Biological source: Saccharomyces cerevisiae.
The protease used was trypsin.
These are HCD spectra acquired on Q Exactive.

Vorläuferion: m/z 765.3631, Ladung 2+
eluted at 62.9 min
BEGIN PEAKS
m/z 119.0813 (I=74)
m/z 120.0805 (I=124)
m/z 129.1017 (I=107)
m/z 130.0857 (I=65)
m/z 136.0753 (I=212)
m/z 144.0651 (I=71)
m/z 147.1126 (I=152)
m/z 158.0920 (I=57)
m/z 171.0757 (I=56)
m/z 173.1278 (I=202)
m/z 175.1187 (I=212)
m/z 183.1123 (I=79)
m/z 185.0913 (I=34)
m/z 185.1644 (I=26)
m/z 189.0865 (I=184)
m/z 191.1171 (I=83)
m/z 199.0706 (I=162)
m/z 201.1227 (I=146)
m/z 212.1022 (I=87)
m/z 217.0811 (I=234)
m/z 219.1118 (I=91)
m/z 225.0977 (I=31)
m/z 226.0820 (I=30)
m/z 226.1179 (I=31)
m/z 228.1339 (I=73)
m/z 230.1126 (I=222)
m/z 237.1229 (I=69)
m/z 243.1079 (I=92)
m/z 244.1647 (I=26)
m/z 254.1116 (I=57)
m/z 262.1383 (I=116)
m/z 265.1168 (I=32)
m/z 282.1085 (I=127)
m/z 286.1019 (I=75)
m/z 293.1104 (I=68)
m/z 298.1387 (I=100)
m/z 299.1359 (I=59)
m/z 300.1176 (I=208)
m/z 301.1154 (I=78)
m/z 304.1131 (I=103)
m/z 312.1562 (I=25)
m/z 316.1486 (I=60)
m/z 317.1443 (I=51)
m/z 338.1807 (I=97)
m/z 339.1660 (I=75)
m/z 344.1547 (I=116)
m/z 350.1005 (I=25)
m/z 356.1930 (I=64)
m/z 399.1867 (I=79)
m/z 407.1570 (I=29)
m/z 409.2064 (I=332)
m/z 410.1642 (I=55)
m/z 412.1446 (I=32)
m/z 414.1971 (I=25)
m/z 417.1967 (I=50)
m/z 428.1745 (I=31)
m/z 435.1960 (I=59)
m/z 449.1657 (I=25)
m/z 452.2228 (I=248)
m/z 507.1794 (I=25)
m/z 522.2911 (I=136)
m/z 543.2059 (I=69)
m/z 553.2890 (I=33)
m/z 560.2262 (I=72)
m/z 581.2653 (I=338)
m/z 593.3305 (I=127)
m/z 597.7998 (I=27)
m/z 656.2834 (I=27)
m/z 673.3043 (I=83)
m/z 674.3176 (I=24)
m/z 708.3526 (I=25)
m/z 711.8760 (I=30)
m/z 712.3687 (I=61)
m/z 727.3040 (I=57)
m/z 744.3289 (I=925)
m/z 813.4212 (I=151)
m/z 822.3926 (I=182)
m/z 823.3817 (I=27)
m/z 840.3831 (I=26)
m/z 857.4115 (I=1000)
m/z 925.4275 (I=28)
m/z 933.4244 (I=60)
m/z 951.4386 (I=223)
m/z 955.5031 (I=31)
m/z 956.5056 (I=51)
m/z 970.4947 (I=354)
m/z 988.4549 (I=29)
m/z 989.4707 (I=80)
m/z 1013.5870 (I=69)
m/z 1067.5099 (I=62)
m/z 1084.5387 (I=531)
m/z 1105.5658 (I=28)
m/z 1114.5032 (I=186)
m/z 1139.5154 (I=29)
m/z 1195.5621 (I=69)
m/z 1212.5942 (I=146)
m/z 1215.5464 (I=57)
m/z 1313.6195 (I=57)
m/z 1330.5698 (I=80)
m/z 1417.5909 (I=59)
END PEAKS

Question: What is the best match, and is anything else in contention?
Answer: {"DTTQNLLYENYR": 0.99}

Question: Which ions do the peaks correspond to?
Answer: 136.0753: Y immonium, 158.0920: y1-NH3, 175.1187: y1, 189.0865: a2, 199.0706: b2-H2O, 212.1022: int TQ-H2O, 217.0811: b2, 228.1339: int NL, 230.1126: int TQ, 243.1079: int QN, 265.1168: int YE-CO, 293.1104: int YE, 300.1176: b3-H2O, 338.1807: y2, 344.1547: int TQN, 356.1930: int QNL, 407.1570: int YEN, 428.1745: b4-H2O, 435.1960: y3-NH3, 452.2228: y3, 543.2059: b5-NH3, 560.2262: b5, 581.2653: y4, 597.7998: y9-H2O²⁺, 656.2834: b6-NH3, 727.3040: y5-NH3, 744.3289: y5, 840.3831: y6-NH3, 857.4115: y6, 970.4947: y7, 1067.5099: y8-NH3, 1084.5387: y8, 1195.5621: y9-NH3, 1212.5942: y9
Further peaks fit a co-eluting peptide: LSDTYENDAIFDK (2+), giving 147.1126: y1, 201.1227: b2, 262.1383: y2, 316.1486: b3, 409.2064: y3, 417.1967: b4, 522.2911: y4, 593.3305: y5, 708.3526: y6, 822.3926: y7, 951.4386: y8, 1114.5032: y9, 1215.5464: y10, 1330.5698: y11